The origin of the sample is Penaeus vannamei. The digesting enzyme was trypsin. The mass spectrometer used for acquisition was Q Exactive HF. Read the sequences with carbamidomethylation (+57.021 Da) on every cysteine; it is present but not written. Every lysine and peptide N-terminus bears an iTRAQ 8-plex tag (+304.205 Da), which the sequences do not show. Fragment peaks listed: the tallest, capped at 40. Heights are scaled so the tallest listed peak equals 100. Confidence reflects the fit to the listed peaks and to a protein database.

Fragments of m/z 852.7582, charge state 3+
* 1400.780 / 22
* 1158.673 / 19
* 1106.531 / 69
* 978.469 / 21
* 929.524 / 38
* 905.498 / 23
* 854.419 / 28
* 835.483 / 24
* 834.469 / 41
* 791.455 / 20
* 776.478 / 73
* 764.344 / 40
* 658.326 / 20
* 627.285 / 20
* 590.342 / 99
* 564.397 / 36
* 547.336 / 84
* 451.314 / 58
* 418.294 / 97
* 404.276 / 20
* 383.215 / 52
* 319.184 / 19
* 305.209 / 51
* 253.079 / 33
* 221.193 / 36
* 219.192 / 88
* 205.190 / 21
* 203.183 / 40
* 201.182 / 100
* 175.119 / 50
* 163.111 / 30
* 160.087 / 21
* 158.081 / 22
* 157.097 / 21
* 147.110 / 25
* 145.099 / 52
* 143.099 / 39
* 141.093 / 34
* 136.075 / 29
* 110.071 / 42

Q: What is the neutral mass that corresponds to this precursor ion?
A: 2555.253 Da [(m/z − 1.00728) × 3].

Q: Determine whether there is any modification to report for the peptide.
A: No, none to report.

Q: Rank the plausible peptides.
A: {"IGDPFAEDTTVGATIHEDHAR": "99%"}

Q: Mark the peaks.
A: [(175.119, "y1+"), (383.215, "y3+"), (627.285, "y5+"), (764.344, "y6+"), (978.469, "y8+"), (1106.531, "y10+"), (418.294, "b1+"), (590.342, "b3+"), (834.469, "b5+"), (905.498, "b6+"), (110.071, "imm(H)")]

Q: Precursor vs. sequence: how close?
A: -1.2 ppm, based on a calculated m/z of 852.7592.

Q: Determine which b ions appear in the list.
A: b1, b3, b5 and b6.

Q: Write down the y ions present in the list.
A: y1, y3, y5, y6, y8 and y10.